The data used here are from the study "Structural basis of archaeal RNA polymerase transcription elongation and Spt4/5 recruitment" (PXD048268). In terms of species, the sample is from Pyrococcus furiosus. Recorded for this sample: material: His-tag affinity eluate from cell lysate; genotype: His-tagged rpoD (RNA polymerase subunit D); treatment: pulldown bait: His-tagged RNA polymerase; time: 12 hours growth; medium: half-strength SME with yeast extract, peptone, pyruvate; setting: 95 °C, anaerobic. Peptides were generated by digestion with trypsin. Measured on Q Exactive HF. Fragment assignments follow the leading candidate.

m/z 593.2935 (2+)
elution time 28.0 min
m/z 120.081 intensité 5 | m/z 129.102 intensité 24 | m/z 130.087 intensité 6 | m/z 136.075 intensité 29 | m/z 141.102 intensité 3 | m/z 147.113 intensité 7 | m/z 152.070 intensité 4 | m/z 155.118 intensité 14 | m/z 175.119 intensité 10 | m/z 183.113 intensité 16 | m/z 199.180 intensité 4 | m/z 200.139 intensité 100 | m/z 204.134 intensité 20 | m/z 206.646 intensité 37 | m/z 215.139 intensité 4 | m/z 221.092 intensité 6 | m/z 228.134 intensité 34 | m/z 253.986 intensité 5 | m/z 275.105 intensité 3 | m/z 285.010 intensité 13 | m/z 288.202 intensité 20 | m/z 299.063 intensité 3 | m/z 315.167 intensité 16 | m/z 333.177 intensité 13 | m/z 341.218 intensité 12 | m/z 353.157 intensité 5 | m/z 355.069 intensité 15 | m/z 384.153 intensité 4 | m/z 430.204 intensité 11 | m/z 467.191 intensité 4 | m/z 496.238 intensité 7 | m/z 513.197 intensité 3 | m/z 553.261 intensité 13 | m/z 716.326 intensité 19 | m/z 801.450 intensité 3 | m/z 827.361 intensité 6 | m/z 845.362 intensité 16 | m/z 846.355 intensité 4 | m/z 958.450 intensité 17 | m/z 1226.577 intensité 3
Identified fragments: 147.113 y1 +K, 204.134 y2 +G, 333.177 y3 +E, 496.238 y4 +Y, 553.261 y5 +G, 716.326 y6 +Y, 845.362 y7 +E, 958.450 y8 +I, 228.134 b2 +NL, 341.218 b3 +I, 129.102 y1-H2O, 130.087 y1-NH3, 315.167 y3-H2O, 827.361 y7-H2O, 200.139 a2, 221.092 int. YG, 384.153 int. YGY, 513.197 int. EYGY, 136.075 Y immonium
Best candidate: NLIEYGYEGK
Reliability: 0.99
Alternative assignments: -
PTMs: none
Elemental formula: C54H80N12O18
Mass error: +0.9 ppm
Matched intensity: 65%
Bond coverage: 8 of 9
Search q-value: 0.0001
From protein: Acetate--CoA ligase [ADP-forming] I subunit alpha (acdAI, E7FI45)
Location: 31-40
Species: Pyrococcus furiosus
Order taken from the database: N1-L2